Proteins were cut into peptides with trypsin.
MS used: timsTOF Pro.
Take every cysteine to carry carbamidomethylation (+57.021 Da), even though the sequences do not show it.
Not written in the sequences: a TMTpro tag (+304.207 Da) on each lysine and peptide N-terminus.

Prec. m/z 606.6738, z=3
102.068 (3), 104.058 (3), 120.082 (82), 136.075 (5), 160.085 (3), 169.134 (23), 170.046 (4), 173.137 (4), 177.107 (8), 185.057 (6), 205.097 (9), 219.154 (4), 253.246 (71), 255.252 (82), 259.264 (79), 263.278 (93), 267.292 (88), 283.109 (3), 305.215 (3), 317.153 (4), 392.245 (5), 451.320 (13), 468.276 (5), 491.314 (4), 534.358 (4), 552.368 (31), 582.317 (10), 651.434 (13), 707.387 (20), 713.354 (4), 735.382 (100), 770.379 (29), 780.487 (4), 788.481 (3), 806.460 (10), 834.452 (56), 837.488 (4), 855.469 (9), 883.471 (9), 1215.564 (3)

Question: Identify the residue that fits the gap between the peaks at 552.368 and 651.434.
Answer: Between the peaks lies a gap of 99.066, matching valine (V), for which the residue mass is 99.068.

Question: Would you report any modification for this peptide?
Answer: No, there is none to report.

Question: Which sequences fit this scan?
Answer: SVDEVFGEVTK - high

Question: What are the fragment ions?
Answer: [(120.082, "immonium F"), (305.215, "tag ion"), (392.245, "b1"), (451.320, "y1"), (491.314, "b2"), (534.358, "y2-H2O"), (552.368, "y2"), (651.434, "y3"), (707.387, "a4"), (735.382, "b4"), (780.487, "y4"), (806.460, "a5"), (834.452, "b5"), (837.488, "y5")]

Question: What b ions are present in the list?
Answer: b1, b2, b4 and b5.